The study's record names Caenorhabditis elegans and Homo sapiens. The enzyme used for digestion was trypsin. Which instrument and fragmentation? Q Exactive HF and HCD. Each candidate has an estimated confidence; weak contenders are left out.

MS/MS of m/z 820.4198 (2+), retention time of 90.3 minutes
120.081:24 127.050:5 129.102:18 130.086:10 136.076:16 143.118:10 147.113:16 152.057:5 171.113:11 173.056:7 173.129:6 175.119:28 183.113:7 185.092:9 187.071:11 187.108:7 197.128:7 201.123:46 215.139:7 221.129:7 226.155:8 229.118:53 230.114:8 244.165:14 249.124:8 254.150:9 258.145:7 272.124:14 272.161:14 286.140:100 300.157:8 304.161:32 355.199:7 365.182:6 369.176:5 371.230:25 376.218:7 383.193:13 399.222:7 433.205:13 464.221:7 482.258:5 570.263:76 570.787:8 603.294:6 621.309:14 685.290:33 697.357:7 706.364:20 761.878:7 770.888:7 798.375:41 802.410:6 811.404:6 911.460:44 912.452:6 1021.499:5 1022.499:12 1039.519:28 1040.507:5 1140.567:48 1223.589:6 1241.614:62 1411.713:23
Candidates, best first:
1. VEGLTTQLLDHEER (prob. 99%)
Precursor mass error: +2.3 ppm; Observed mass: 1638.825 Da; Order not shown by the fragments: none
Interpreted peaks: 175.119 (y1+), 304.161 (y2+), 433.205 (y3+), 570.263 (y4+), 685.290 (y5+), 798.375 (y6+), 911.460 (y7+), 1039.519 (y8+), 1140.567 (y9+), 570.787 (y9++), 1241.614 (y10+), 621.309 (y10++), 1411.713 (y12+), 706.364 (y12++), 770.888 (y13++), 229.118 (b2+), 286.140 (b3+), 399.222 (b4+), 1021.499 (y8-H2O+), 1022.499 (y8-NH3+), 697.357 (y12-H2O++), 761.878 (y13-H2O++), 482.258 (b5-H2O+), 201.123 (a2+), 258.145 (a3+), 371.230 (a4+), 143.118 (GL-CO internal), 171.113 (GL internal), 187.071 (EG internal), 197.128 (LT-H2O internal), 215.139 (LT internal), 230.114 (TQ internal), 254.150 (GLT-H2O internal), 272.161 (GLT internal), 300.157 (EGL internal)